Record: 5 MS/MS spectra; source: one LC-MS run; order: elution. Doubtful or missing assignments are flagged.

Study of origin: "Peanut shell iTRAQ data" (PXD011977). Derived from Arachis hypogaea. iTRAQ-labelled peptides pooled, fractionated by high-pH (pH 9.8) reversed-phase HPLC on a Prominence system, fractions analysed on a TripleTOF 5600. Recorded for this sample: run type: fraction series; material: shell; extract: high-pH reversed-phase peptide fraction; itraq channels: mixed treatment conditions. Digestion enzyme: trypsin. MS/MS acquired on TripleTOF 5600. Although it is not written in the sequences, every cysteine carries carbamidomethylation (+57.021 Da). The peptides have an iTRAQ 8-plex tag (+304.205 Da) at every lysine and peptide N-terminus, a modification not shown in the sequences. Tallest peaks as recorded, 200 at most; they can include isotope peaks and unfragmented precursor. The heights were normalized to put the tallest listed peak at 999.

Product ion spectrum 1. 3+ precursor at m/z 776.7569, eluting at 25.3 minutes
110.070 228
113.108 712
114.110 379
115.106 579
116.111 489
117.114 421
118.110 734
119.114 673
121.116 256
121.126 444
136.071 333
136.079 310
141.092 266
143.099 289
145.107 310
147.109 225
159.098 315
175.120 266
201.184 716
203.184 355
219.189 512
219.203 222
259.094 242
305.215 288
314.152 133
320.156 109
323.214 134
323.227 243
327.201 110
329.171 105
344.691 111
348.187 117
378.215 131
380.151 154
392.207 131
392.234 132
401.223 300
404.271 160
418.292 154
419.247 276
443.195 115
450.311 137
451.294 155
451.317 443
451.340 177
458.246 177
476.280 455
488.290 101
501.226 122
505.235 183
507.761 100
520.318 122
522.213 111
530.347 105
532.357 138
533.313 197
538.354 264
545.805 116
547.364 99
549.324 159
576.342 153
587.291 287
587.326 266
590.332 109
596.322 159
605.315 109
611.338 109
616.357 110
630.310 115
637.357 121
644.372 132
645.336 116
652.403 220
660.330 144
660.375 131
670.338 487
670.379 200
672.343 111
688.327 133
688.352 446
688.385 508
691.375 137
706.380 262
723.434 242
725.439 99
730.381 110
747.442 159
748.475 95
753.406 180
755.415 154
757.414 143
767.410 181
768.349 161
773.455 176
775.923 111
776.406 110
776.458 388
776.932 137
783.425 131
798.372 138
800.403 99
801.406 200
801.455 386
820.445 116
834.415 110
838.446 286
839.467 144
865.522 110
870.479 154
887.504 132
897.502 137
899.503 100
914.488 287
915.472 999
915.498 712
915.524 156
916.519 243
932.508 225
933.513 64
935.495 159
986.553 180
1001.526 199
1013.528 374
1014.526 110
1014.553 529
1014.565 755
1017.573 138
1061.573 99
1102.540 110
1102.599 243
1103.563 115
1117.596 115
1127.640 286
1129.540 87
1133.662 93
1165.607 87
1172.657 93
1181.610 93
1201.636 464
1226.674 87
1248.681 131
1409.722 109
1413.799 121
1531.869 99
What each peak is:
113.108: reporter ion
114.110: reporter ion
115.106: reporter ion
116.111: reporter ion
117.114: reporter ion
118.110: reporter ion
119.114: reporter ion
121.116: reporter ion
136.079: imm Y
305.215: cleaved tag
451.317: y1+
476.280: b2+
538.354: y2+
652.403: y3+
670.338: b4-H2O+
688.352: b4+
723.434: y4+
755.415: y11-H2O++
783.425: b5-H2O+
801.455: b5+
820.445: y5-H2O+
838.446: y5+
915.472: b6+
1001.526: y6+
1014.553: b7+
1127.640: b8+
1201.636: y8+
1413.799: y10+
Peptide: NGQ[-17.0265]TLNVLVTYDANSK (moderate, 70%)

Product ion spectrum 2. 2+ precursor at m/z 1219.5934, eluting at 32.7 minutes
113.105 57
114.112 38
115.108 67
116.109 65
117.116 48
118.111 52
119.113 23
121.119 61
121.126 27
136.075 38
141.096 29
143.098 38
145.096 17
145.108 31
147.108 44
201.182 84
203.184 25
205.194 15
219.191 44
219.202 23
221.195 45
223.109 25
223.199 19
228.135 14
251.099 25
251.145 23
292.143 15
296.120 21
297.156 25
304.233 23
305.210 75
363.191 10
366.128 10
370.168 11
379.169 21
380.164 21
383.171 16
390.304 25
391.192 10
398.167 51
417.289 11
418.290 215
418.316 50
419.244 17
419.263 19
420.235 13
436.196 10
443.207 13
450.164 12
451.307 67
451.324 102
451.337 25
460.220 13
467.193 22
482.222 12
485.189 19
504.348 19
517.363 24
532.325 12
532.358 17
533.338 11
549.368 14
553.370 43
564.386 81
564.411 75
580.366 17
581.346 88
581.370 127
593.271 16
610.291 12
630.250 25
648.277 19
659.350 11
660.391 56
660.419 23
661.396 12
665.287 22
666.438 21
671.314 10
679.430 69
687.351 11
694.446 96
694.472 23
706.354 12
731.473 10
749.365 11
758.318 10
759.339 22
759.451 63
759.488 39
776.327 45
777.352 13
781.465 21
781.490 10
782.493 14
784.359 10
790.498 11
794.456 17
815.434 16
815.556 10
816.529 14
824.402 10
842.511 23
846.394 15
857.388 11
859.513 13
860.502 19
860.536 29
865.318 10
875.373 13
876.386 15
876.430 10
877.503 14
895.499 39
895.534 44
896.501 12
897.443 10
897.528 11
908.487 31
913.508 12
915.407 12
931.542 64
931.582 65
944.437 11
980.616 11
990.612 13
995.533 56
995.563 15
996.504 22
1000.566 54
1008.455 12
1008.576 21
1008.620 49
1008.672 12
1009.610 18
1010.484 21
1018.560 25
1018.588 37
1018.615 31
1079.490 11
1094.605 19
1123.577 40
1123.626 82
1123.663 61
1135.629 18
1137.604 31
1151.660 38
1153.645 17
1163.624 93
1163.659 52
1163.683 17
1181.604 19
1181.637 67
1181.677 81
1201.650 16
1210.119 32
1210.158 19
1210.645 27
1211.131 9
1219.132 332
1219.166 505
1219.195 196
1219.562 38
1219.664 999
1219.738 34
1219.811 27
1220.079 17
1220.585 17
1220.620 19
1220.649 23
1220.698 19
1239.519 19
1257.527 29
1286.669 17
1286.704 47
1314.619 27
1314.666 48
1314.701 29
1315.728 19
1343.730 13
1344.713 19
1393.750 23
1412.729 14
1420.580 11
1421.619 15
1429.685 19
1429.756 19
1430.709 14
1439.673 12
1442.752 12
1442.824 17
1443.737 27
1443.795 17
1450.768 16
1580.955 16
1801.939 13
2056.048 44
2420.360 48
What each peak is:
113.105: reporter ion
114.112: reporter ion
115.108: reporter ion
116.109: reporter ion
117.116: reporter ion
118.111: reporter ion
119.113: reporter ion
121.119: reporter ion
136.075: imm Y
296.120: y2+
305.210: cleaved tag
366.128: y3-NH3+
419.263: b1+
482.222: y4+
504.348: a2+
532.325: b2+
660.391: b3+
661.396: b3+ isotope
759.451: b4+
842.511: b5-H2O+
860.502: b5+
931.542: b6+
1000.566: b7-H2O+
1018.588: b7+
1153.645: a8+
1163.624: b8-H2O+
1181.637: b8+
1239.519: y11-H2O+
1257.527: y11+
1393.750: b10+
1420.580: y12+
2056.048: b16+
Peptide: NLQVTASYPDGQSYQVSYN (very high, 99%)
Bond coverage: 12 of 18

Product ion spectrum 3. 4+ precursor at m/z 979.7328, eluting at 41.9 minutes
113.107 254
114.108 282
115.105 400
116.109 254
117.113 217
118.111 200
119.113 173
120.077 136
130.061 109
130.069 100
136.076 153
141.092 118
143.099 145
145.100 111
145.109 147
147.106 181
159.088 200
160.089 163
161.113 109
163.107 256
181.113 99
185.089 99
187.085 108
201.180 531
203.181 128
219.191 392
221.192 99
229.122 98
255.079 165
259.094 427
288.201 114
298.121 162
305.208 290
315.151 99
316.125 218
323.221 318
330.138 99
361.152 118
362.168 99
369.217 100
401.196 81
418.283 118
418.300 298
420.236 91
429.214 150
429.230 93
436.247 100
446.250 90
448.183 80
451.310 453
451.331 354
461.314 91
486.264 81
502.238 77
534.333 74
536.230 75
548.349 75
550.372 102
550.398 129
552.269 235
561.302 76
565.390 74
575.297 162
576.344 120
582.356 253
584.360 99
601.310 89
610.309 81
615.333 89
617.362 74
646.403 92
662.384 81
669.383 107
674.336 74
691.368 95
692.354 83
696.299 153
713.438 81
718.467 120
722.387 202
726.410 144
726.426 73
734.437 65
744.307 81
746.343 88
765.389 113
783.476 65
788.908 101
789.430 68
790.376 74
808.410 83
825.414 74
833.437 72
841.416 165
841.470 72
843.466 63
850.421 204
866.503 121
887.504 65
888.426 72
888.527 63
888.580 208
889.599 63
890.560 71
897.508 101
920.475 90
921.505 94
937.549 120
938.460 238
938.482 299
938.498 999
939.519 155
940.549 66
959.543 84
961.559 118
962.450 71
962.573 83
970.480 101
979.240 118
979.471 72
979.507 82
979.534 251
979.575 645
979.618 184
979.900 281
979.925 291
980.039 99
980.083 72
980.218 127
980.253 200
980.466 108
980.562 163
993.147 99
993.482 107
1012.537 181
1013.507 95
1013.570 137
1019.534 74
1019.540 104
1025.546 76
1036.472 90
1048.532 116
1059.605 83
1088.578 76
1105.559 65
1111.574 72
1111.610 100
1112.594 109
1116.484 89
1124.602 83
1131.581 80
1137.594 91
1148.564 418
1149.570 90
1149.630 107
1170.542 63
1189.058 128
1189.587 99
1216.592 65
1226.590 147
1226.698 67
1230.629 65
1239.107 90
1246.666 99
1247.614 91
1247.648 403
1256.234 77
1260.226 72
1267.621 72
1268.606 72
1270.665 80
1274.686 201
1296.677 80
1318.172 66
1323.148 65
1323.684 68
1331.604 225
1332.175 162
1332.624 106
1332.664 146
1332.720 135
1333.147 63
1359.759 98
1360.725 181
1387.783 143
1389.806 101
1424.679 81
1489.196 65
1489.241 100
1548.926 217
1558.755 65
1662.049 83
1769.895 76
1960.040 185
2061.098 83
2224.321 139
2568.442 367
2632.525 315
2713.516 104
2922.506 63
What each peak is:
113.107: reporter ion
114.108: reporter ion
115.105: reporter ion
116.109: reporter ion
117.113: reporter ion
118.111: reporter ion
119.113: reporter ion
159.088: imm W
429.230: int(VLTD)
451.310: y1+
461.314: b1+
548.349: a2+
576.344: b2+
582.356: y2+
615.333: b8-H2O++
669.383: y3+
674.336: b3-NH3+
691.368: b3+
722.387: b10-H2O++
726.410: y4+
788.908: b11++
808.410: b12-H2O++
920.475: y6-H2O+
938.498: y6+
1019.540: b6+
1048.532: y7-H2O+
1148.564: b7+
1149.570: b7+ isotope
1189.058: b18++
1230.629: b8-NH3+
1247.648: b8+
1360.725: b9+
1424.679: b22++
Peptide: RDDLTNEVLTDGWFHTGDVGEWQPDGSMK picked at isotope +2 (high, 90%)
Bond coverage: 15 of 28

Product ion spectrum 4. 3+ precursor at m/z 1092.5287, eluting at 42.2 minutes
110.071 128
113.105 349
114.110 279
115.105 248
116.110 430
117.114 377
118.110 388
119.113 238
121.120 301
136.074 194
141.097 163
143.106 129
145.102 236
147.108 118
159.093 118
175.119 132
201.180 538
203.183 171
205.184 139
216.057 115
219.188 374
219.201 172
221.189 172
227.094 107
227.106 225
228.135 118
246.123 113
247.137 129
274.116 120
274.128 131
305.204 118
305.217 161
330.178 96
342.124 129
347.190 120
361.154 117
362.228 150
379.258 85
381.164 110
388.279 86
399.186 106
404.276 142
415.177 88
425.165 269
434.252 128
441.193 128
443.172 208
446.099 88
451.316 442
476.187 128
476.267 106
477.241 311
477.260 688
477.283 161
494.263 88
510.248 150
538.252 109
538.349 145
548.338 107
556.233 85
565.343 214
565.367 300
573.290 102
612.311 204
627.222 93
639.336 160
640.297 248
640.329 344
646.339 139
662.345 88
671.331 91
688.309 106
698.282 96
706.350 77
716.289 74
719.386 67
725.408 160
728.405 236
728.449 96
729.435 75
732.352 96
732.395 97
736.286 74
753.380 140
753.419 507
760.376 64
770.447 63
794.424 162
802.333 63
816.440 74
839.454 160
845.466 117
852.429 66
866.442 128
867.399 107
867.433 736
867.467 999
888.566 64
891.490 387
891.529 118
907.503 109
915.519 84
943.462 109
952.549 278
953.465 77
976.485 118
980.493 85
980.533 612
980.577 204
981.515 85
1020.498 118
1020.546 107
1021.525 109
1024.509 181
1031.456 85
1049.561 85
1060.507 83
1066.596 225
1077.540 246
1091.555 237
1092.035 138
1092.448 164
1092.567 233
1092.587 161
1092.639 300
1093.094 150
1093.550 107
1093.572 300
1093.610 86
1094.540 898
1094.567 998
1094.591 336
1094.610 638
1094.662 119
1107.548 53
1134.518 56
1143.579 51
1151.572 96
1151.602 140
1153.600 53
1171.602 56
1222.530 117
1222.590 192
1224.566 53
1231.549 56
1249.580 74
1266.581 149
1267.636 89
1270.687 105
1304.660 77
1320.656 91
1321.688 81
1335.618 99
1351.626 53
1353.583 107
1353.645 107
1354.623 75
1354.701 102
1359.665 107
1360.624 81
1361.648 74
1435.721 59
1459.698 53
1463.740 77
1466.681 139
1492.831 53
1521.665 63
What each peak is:
113.105: reporter ion
114.110: reporter ion
115.105: reporter ion
116.110: reporter ion
117.114: reporter ion
118.110: reporter ion
119.113: reporter ion
121.120: reporter ion
136.074: imm Y
361.154: int(CLS)
362.228: b1+
451.316: y1+
477.260: b2+
548.338: y2-NH3+
565.367: y2+
640.329: b3+
753.419: b4+
839.454: a5+
867.467: b5+
891.490: y4+
980.533: b6+
1020.546: y5+
1077.540: b7-NH3+
1094.567: b7+
1151.572: y6+
1249.580: y7-NH3+
1266.581: y7+
1320.656: b9+
1335.618: y8-H2O+
1353.645: y8+
Peptide: GDYLNINPENTLCLSDMEYYNK picked at isotope +1 (moderate, 65%) or GDYLNINPEN[+0.9840]TLCLSDMEYYNK (very low, 35%)

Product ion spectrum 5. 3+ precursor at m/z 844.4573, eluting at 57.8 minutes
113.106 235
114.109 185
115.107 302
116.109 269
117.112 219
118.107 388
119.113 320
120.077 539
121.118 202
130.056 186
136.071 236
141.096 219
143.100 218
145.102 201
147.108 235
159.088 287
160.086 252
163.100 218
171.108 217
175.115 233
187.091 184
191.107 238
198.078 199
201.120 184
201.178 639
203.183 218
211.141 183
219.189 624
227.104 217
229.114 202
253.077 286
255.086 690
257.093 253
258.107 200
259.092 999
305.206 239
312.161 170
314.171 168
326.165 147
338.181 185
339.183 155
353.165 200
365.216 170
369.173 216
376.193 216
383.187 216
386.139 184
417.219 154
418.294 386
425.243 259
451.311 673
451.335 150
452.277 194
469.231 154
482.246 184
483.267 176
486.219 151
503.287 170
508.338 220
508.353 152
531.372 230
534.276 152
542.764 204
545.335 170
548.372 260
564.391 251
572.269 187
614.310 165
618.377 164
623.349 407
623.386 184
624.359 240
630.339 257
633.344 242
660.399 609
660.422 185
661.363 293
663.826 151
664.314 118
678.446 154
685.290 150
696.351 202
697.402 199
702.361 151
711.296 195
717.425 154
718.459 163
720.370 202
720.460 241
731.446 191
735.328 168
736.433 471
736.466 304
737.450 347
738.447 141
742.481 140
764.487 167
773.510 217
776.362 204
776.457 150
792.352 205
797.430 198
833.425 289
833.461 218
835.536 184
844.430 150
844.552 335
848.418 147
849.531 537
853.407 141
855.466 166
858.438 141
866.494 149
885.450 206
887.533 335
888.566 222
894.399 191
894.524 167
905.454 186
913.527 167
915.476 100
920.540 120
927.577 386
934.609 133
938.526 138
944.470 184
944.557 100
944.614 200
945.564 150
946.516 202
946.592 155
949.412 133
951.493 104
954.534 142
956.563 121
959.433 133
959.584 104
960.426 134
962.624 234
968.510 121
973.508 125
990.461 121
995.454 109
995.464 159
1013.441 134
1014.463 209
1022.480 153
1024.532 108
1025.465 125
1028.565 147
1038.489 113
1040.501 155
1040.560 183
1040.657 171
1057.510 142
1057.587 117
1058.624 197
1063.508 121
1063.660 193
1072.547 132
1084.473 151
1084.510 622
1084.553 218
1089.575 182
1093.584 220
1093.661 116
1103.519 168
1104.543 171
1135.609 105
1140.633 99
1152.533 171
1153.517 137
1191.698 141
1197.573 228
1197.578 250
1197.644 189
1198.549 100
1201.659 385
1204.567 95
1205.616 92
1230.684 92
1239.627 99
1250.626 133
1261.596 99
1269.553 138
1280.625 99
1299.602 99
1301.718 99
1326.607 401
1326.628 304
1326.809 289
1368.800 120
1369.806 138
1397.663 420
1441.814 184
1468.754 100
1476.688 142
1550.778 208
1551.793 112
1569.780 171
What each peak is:
113.106: reporter ion
114.109: reporter ion
115.107: reporter ion
116.109: reporter ion
117.112: reporter ion
118.107: reporter ion
119.113: reporter ion
121.118: reporter ion
451.311: y1+
452.277: b1+
508.338: y2+
696.351: b3+
736.433: y4+
849.531: y5+
944.614: y6-H2O+
962.624: y6+
995.454: b6-H2O+
1040.560: y17++
1063.660: y7+
1084.510: b7+
1197.578: b8+
1326.628: b9+
1397.663: b10+
1569.780: b12+
Peptide: FEN[+0.9840]TSEALEAATLLIDGK (very high, 98%)
Bond coverage: 12 of 17